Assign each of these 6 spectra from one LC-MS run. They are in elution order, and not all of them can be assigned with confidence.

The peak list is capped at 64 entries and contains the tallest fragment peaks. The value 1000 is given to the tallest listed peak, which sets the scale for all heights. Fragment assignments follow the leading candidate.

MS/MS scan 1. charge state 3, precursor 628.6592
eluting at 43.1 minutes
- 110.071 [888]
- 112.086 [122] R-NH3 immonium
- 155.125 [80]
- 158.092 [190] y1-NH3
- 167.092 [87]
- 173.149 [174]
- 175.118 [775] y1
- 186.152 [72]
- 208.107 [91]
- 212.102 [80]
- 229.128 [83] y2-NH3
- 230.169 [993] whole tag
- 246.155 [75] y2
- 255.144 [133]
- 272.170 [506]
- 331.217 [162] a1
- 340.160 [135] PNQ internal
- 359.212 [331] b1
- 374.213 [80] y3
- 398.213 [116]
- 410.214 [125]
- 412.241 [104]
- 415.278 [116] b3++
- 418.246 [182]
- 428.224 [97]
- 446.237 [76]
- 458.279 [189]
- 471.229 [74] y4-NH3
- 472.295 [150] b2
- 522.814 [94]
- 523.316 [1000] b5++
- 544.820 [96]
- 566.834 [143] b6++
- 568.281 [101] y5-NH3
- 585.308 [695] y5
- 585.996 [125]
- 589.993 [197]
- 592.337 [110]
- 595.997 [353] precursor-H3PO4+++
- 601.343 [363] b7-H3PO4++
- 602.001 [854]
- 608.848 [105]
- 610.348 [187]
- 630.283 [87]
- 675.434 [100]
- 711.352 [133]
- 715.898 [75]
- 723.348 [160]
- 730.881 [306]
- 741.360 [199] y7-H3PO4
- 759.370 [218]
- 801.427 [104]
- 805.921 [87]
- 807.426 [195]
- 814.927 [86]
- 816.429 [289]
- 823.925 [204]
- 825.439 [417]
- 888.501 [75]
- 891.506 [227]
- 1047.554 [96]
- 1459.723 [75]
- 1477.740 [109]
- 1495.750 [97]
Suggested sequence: [TMT6plex]-ELK[TMT6plex]TDSS[Phospho]PNQAR - strong, 95%

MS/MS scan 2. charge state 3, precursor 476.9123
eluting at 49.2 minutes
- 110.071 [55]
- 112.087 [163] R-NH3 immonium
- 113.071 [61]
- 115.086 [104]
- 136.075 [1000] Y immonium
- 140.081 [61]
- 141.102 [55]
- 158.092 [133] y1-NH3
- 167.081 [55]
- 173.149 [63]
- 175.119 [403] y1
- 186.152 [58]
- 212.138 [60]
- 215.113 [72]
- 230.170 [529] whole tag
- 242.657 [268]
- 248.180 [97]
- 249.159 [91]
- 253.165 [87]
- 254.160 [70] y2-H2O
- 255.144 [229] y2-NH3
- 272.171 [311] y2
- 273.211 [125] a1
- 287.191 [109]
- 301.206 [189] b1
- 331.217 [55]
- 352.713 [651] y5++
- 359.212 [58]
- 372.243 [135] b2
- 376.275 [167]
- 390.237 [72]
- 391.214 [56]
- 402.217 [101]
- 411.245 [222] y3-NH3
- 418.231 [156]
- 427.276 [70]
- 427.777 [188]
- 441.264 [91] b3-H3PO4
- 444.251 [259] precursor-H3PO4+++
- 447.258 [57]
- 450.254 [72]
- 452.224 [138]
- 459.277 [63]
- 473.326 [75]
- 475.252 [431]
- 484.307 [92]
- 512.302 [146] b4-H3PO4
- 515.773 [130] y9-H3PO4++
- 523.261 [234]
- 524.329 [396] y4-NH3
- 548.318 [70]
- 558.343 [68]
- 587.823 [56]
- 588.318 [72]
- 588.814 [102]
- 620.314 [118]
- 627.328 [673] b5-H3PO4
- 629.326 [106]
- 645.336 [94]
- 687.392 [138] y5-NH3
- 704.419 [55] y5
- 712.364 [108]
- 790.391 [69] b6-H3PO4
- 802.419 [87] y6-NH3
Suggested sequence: [TMT6plex]-AAS[Phospho]ADYLRPR - very strong, 99%

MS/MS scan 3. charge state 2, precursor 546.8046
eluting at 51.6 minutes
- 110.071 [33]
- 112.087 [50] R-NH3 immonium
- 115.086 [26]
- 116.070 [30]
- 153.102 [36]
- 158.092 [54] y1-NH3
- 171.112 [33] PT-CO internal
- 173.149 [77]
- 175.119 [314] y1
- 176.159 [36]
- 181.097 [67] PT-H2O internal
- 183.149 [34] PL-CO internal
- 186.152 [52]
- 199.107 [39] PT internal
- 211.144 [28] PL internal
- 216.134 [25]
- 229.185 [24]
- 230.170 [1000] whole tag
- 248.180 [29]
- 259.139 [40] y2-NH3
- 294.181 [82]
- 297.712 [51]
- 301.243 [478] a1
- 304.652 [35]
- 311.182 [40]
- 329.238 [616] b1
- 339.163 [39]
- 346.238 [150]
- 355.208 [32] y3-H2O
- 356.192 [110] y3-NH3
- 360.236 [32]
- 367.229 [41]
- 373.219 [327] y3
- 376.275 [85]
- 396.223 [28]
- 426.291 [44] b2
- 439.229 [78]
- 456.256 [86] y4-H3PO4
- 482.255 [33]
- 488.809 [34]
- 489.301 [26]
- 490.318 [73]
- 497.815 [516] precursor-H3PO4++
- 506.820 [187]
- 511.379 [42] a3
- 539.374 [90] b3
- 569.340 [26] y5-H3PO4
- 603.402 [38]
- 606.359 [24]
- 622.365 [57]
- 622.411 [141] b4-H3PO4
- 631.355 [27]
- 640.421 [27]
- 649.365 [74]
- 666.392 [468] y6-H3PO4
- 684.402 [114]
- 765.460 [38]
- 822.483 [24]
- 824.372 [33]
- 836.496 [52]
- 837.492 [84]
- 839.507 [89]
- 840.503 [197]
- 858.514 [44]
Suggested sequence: [TMT6plex]-VPLT[Phospho]PTR - very strong, 99%

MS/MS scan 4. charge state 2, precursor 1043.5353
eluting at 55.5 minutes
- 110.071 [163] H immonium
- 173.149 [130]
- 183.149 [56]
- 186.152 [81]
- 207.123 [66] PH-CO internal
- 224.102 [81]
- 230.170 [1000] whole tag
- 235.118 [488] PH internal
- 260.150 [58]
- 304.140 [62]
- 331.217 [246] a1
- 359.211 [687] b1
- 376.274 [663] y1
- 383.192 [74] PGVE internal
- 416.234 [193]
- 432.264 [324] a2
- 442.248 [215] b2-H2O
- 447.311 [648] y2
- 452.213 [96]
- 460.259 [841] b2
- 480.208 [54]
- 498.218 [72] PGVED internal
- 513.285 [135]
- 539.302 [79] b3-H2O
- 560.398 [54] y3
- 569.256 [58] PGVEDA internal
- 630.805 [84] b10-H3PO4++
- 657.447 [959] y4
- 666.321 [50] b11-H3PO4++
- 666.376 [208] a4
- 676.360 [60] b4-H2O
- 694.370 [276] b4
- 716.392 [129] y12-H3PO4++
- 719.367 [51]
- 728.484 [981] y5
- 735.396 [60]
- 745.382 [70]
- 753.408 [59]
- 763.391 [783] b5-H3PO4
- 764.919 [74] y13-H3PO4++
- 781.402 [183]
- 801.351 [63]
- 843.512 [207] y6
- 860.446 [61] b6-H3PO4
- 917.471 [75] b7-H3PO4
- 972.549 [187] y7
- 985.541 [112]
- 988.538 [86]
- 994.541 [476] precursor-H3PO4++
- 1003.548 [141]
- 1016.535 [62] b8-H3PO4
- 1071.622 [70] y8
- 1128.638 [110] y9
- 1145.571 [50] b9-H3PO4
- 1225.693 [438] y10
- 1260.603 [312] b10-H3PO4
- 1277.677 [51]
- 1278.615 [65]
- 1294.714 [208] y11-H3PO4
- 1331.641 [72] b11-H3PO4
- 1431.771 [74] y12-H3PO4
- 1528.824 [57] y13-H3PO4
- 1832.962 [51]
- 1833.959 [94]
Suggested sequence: [TMT6plex]-ETPHS[Phospho]PGVEDAPIAK[TMT6plex] - very strong, 99%

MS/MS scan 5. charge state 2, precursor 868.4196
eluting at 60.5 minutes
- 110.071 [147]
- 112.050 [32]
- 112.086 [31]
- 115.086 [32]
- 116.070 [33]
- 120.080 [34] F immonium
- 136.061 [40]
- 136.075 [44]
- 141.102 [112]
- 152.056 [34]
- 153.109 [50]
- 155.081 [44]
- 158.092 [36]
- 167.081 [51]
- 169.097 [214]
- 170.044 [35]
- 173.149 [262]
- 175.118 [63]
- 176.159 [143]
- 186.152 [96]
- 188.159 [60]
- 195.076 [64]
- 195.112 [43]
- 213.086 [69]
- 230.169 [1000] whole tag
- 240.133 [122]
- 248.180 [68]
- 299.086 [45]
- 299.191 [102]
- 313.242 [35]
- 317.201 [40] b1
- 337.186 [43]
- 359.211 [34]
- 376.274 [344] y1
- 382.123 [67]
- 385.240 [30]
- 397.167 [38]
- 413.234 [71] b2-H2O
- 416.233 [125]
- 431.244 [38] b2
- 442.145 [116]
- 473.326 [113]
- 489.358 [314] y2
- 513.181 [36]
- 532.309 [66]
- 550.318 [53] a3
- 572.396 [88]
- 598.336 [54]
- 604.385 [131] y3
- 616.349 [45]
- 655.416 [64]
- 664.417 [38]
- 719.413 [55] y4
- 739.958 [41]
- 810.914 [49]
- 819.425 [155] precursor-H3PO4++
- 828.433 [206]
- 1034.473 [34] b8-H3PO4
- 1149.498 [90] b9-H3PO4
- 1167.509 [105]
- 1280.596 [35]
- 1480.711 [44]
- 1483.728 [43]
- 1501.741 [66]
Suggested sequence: [TMT6plex]-SNFS[Phospho]NSADDIK[TMT6plex] - weak, 60% / [TMT6plex]-SNFSNS[Phospho]ADDIK[TMT6plex] - very weak, 25% / [TMT6plex]-S[Phospho]NFSNSADDIK[TMT6plex] - very weak, 15%
The fragments leave the site open.

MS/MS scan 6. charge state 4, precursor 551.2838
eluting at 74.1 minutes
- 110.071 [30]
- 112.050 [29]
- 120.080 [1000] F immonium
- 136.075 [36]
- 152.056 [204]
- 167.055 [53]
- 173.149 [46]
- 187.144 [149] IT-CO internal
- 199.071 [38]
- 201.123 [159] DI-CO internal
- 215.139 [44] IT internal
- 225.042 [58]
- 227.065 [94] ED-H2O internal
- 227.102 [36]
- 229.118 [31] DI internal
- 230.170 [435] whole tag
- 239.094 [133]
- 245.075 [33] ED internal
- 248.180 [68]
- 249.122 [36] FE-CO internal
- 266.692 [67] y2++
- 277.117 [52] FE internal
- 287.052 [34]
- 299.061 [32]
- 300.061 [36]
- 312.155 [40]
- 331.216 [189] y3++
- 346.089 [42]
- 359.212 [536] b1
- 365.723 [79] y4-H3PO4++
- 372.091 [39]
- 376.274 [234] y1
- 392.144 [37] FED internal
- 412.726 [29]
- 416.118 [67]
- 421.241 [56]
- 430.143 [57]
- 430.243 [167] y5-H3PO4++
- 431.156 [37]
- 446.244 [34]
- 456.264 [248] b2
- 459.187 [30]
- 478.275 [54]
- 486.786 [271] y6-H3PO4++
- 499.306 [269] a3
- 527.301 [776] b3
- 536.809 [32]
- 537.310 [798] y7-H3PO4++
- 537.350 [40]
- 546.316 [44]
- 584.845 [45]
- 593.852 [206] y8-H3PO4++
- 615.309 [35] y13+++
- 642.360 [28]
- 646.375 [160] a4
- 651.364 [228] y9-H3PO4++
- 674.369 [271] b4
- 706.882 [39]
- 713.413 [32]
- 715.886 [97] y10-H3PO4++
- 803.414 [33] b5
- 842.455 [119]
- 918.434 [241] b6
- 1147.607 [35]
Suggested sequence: [TMT6plex]-EPAFEDITLES[Phospho]ERK[TMT6plex] - very strong, 99%

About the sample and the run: Sampled organism(s): Homo sapiens. Proteolytic enzyme: trypsin. MS/MS acquired on Q Exactive.